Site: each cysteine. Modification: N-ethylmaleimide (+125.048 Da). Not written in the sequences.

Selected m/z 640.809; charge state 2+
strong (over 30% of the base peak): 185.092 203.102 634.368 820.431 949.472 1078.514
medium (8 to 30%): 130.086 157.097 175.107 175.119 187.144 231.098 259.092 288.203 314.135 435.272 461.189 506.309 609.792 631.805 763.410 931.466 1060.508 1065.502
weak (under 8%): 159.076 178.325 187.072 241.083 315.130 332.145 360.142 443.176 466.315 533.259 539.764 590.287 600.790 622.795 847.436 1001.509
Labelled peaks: 175.119 is y1 +R; 288.203 is y2 +L; 435.272 is y3 +F; 506.309 is y4 +A; 634.368 is y5 +Q; 763.410 is y6 +E; 820.431 is y7 +G; 949.472 is y8 +E; 1078.514 is y9 +E; 539.764 is y9²⁺; 590.287 is y10²⁺ +T; 203.102 is b2 +TT; 332.145 is b3 +E; 461.189 is b4 +E; 931.466 is y8-H2O; 1060.508 is y9-H2O; 185.092 is b2-H2O; 314.135 is b3-H2O; 443.176 is b4-H2O; 175.107 is a2; 631.805 is prec-H2O²⁺; 159.076 is int(EG-CO); 187.072 is int(EG); 231.098 is int(TE); 241.083 is int(EE-H2O); 259.092 is int(EE); 315.130 is int(GEQ); 360.142 is int(TEE)
Best match: TTEEGEQAFLR (0.99)
Modifications: none | Calculated monoisotopic mass: 1279.6044 Da | Bond coverage: 10 of 10 | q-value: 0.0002 | Neutral mass: 1279.603 Da | Order not fixed by the main ion series: none

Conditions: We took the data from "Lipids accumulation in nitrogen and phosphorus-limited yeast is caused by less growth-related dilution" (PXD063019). The study covers Yarrowia lipolytica and Rhodotorula toruloides. Conditions of this sample: strain: IFO0880; material: cells; method: label-free data-dependent acquisition, Orbitrap Fusion Lumos. Protease used: trypsin. Fragment ions were generated by HCD.